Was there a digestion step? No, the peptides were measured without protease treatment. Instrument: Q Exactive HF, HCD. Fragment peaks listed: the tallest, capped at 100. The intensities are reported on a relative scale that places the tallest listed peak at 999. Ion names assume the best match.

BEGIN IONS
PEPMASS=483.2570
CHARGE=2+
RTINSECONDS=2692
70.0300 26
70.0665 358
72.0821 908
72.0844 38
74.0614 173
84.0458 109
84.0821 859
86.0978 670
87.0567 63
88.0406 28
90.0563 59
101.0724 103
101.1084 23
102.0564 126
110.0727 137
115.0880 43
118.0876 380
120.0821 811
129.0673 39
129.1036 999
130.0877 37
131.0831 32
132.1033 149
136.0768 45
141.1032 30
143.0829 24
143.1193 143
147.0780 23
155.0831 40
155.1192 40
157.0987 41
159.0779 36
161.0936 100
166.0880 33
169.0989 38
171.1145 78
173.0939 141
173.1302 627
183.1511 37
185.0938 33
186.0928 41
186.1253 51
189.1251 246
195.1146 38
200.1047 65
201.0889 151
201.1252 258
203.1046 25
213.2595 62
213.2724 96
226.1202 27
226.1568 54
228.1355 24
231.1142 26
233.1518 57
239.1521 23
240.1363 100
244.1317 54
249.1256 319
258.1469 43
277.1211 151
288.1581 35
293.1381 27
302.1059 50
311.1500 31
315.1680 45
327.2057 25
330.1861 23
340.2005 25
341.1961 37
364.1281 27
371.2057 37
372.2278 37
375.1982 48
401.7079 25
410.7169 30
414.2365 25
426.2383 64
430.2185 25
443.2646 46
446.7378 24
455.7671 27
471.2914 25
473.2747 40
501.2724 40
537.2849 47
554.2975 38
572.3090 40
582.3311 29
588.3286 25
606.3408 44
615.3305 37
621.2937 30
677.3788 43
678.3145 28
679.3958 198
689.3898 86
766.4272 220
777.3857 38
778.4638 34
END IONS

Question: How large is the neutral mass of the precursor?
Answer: From (m/z − 1.00728) × 2 we get 964.499 Da.

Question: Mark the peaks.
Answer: 118.09 -> y1 +V, 189.13 -> y2 +A, 689.39 -> y7, 277.12 -> b2 +FE, 621.29 -> b5 +EKS, 311.15 -> b5^2+, 678.31 -> b6 +G, 777.39 -> b7 +V, 171.11 -> y2-H2O, 327.21 -> y4-H2O, 414.24 -> y5-H2O, 249.13 -> a2, 226.12 -> internal SGV-H2O, 228.14 -> internal GVA, 244.13 -> internal SGV, 315.17 -> internal SGVA, 372.23 -> internal KSGV, 72.08 -> imm. V, 84.05 -> imm. E-H2O, 84.08 -> imm. K-NH3, 101.11 -> imm. K, 102.06 -> imm. E, 120.08 -> imm. F

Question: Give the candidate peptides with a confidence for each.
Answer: {"FEEKSGVAV": "98%"}

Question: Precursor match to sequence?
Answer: The m/z should be 483.2506 in theory, so the error is +13.3 ppm.